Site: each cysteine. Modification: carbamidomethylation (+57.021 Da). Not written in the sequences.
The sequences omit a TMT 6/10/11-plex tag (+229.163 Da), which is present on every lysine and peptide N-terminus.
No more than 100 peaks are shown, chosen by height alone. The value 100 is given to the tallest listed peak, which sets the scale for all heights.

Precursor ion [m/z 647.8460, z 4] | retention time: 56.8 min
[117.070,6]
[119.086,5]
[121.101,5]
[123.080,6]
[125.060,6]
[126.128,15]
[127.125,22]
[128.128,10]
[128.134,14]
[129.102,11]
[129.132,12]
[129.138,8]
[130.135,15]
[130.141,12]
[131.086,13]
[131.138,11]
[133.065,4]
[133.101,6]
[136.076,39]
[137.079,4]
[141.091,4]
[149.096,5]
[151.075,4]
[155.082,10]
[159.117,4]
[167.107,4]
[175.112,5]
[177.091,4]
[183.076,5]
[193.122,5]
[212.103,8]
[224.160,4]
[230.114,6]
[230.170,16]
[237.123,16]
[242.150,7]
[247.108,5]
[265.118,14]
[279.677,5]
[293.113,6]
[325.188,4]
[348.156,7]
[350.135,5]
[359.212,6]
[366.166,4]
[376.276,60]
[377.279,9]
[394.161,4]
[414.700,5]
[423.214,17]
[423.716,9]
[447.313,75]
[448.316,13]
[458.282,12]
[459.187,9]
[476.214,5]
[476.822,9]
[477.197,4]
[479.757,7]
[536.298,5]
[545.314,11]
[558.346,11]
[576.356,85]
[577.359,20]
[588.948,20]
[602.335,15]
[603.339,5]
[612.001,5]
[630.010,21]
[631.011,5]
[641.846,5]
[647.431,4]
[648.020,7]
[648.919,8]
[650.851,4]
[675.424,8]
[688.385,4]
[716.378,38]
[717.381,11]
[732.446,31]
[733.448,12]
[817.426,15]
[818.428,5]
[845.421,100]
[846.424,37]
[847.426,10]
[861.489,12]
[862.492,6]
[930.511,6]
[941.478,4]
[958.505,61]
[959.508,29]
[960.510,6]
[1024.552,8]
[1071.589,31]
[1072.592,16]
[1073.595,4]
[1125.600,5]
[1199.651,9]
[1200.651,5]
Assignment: EVSGNELIQTYTYEGVEAK [secure, 99%]
Mods: only the fixed ones
Theoretical neutral mass: 2587.3423 Da
Matched intensity: 80%
Cleavages seen: 17 of 18
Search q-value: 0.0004
Protein: Fatty acid-binding protein, intestinal (Fabp2, P55050)
Protein positions: 108-126
Peak identities: 376.28 is y1+ +K | 447.31 is y2+ +A | 224.16 is y2++ | 576.36 is y3+ +E | 675.42 is y4+ +V | 732.45 is y5+ +G | 861.49 is y6+ +E | 1024.55 is y7+ +Y | 1125.60 is y8+ +T | 359.21 is b1+ +E | 458.28 is b2+ +V | 545.31 is b3+ +S | 602.34 is b4+ +G | 716.38 is b5+ +N | 845.42 is b6+ +E | 958.51 is b7+ +L | 1071.59 is b8+ +I | 1199.65 is b9+ +Q | 558.35 is y3-H2O+ | 279.68 is y3-H2O++ | 941.48 is b7-NH3+ | 688.39 is a5+ | 817.43 is a6+ | 930.51 is a7+ | 212.10 is internal QT-H2O | 230.11 is internal QT | 237.12 is internal TY-CO | 242.15 is internal IQ | 247.11 is internal TY-H2O | 265.12 is internal TY | 293.11 is internal YE | 348.16 is internal TYT-H2O | 350.14 is internal YEG | 366.17 is internal TYT | 394.16 is internal TYE | 136.08 is Y immonium | 230.17 is whole tag | 126.13 is reporter | 127.13 is reporter | 128.13 is reporter | 128.13 is reporter | 129.13 is reporter | 129.14 is reporter | 130.14 is reporter | 130.14 is reporter | 131.14 is reporter | 137.08 is Y immonium isotope | 377.28 is y1+ isotope | 448.32 is y2+ isotope | 577.36 is y3+ isotope | 603.34 is b4+ isotope | 717.38 is b5+ isotope | 733.45 is y5+ isotope | 818.43 is a6+ isotope | 846.42 is b6+ isotope | 847.43 is b6+ 2nd isotope | 862.49 is y6+ isotope | 959.51 is b7+ isotope | 960.51 is b7+ 2nd isotope | 1072.59 is b8+ isotope | 1073.60 is b8+ 2nd isotope | 1200.65 is b9+ isotope

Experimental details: The analysed material came from Mus musculus. Recorded for this sample: strain: C57BL/6N; material: small intestine; extract: glycopeptide enriched (ZIC-HILIC); sex: 5 male and 5 female mice plus pooled reference in one TMT set. Digestion was done with trypsin. The mass spectrometer used was Orbitrap Exploris 240, with HCD as the fragmentation method.